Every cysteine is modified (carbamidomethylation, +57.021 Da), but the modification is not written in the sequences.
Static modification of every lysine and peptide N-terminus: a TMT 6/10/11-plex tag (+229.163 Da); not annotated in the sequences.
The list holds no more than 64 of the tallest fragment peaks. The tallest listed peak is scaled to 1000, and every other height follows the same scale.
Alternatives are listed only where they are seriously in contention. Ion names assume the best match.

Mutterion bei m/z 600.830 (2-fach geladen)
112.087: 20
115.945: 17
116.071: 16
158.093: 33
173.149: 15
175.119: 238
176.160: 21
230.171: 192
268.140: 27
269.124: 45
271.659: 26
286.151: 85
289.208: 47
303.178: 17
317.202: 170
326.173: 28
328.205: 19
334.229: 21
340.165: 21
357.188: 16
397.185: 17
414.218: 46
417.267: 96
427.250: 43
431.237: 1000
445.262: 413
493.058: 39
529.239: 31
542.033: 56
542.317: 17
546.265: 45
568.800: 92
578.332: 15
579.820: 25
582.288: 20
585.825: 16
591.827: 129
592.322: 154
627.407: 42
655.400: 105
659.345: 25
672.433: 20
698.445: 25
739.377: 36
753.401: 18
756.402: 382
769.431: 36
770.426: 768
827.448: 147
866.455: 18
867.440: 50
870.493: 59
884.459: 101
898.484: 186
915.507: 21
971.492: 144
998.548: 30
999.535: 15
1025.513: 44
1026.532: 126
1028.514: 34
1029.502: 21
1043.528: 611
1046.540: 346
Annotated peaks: 431.237 y_4; 770.426 b_5; 445.262 b_2; 756.402 y_7; 175.119 y_1; 230.171 whole tag; 898.484 b_7; 317.202 b_1; 592.322 prec-NH3^2+; 827.448 b_6; 591.827 prec-H2O^2+; 655.400 b_4; 884.459 y_8; 417.267 a_2; 286.151 y_2-NH3; 870.493 a_7; 867.440 y_8-NH3; 289.208 a_1; 546.265 y_5; 427.250 b_2-H2O; 627.407 a_4; 739.377 y_7-NH3; 158.093 y_1-NH3; 529.239 y_5-NH3; 326.173 internal PLD; 659.345 y_6; 582.288 internal PLDGAQ; 112.087 Imm-R-NH3; 753.401 b_5-NH3; 866.455 y_8-H2O; 303.178 y_2; 542.317 b_3; 357.188 y_3-NH3
What it could be:
  SQPLDGAQR | 99%
Molecular formula: C47[13C]4H86N15[15N]O17 | Explained intensity: 70% | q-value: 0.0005 | Precursor neutral mass: 1199.645 Da | Stretches of unproven order: none

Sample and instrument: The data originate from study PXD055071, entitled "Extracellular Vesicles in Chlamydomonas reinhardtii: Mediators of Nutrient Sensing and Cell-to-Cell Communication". The specimen is from Chlamydomonas reinhardtii. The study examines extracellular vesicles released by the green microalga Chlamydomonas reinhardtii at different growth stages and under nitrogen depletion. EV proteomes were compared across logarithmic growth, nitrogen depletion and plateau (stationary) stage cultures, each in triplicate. Recorded for this sample: material: extracellular vesicles from culture medium. Proteins were digested with trypsin. Acquisition: HCD on Orbitrap Fusion.